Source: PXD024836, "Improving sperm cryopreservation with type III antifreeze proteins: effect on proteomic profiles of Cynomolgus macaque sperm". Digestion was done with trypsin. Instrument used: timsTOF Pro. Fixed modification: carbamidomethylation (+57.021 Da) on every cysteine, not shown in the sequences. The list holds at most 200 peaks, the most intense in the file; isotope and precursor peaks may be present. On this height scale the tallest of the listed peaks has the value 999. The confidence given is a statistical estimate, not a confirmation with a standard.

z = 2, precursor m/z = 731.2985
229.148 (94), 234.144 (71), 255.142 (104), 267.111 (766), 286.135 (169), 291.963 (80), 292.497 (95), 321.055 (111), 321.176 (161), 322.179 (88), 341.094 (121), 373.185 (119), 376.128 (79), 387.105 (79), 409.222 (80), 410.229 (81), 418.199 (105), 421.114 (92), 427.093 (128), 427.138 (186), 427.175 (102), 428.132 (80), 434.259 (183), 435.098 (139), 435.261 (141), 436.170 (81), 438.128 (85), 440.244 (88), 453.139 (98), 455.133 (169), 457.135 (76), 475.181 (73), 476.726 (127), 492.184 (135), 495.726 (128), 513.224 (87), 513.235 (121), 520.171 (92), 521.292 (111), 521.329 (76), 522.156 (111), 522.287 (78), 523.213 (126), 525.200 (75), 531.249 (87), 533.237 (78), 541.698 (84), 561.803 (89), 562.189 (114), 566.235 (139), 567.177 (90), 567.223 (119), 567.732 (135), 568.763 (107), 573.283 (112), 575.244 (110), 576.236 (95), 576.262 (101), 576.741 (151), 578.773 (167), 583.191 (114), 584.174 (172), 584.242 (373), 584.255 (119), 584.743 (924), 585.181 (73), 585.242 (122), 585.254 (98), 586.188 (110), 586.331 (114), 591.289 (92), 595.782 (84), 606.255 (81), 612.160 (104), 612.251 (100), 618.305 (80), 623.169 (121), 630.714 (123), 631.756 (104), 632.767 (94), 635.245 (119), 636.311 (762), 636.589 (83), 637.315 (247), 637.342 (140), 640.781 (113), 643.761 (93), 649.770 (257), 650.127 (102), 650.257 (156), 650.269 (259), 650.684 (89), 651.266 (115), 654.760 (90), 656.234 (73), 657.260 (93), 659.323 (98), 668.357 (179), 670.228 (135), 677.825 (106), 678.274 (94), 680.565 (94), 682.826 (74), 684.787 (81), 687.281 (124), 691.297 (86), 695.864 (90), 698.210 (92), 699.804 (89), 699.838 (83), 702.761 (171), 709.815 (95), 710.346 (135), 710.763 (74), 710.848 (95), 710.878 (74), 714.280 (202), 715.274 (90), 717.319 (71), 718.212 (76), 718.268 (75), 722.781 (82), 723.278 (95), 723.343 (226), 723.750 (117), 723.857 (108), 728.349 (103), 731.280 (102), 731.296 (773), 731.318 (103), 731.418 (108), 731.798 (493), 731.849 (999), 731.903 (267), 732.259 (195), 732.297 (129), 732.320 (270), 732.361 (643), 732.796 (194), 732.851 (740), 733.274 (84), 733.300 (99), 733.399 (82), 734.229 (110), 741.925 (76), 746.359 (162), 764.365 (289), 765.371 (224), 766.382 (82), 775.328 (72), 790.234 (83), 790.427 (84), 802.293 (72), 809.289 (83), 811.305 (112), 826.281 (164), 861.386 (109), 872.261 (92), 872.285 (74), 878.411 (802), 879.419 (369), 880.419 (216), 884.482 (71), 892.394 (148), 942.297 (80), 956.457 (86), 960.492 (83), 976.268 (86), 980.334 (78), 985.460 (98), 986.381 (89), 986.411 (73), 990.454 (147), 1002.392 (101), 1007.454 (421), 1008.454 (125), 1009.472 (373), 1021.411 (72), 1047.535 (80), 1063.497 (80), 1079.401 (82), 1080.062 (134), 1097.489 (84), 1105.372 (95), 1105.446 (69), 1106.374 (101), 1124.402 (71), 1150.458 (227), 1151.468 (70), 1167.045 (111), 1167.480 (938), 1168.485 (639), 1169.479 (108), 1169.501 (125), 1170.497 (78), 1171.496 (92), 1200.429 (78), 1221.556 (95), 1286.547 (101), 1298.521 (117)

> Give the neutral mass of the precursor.
1460.582 Da, from (m/z − 1.00728) × 2.

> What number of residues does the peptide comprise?
Peptide length = 12 residues.

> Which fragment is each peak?
234.144 = y2, 267.111 = a2, 321.176 = y3, 421.114 = int. MCE, 427.138 = a3, 434.259 = y4, 455.133 = b3, 495.726 = y9-NH3^2, 521.292 = y5, 575.244 = y10-H2O^2, 584.174 = b4, 584.255 = y10^2, 618.305 = y6-H2O, 636.311 = y6, 637.315 = y6 iso1, 649.770 = y11^2, 650.269 = y11^2 iso1, 670.228 = a5, 698.210 = b5, 722.781 = precursor-NH3^2, 723.278 = precursor-NH3^2 iso1, 731.296 = precursor^2, 731.798 = precursor^2 iso1, 746.359 = y7-H2O, 764.365 = y7, 765.371 = y7 iso1, 826.281 = b6, 861.386 = y8-NH3, 878.411 = y8, 879.419 = y8 iso1, 880.419 = y8 iso2, 990.454 = y9-NH3, 1007.454 = y9, 1008.454 = y9 iso1, 1124.402 = b9-NH3, 1150.458 = y10-NH3, 1151.468 = y10-NH3 iso1, 1167.480 = y10, 1168.485 = y10 iso1, 1169.479 = y10 iso2, 1298.521 = y11

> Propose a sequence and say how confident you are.
#1 YMCENQDSISSK [0.99]

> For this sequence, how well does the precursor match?
With a calculated m/z of 731.3029, the error comes to -6.0 ppm.

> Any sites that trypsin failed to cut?
None present.

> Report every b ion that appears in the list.
b3, b4, b5 and b6.